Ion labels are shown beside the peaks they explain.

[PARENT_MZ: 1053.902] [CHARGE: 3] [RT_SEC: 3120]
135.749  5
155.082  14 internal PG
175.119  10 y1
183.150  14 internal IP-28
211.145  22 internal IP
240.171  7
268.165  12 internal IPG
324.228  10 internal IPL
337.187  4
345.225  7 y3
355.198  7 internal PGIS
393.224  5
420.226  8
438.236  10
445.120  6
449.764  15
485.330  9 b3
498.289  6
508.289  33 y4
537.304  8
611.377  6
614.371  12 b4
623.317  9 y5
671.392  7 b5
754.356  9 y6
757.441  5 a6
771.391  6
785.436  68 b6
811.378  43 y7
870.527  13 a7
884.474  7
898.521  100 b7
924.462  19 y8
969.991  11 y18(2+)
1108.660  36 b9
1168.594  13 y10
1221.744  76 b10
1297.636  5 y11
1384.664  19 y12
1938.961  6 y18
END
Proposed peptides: {"[+229.1629]-AAIEGNIPLIPGISTVSELMLGMDYGLR": "90%"}
Modified residues: a TMT 6/10/11-plex tag on the N-terminus
Molecular formula: C138[13C]4H236N33[15N]O42S2
Calculated mass: 3158.6922 Da
Bond coverage: 17 of 27
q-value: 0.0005
Precursor neutral mass: 3158.684 Da
Stretches of unproven order: A1-I3, P8-L9, P11-V16, L19-M20, G26-L27

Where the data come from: Cleavage enzyme: trypsin. These are HCD spectra.